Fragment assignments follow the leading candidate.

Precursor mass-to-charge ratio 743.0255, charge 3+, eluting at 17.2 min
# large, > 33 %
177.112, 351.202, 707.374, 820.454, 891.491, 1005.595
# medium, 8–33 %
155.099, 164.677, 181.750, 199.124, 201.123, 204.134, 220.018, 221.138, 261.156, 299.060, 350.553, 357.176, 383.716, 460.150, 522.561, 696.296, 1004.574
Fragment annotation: y7 = 891.491; y2 = 351.202; y6 = 820.454; y5 = 707.374; int INE = 357.176; y8 = 1004.574; y1 = 204.134; int PSDC(cam) = 460.150; a2 = 201.123
Possible peptides:
- IDDGTPSDC(cam)VYLAINELFK(cam) (tentative)

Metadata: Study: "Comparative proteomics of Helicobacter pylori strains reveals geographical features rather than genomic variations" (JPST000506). Conditions of this sample: organism: Helicobacter pylori. Digestion protease: trypsin.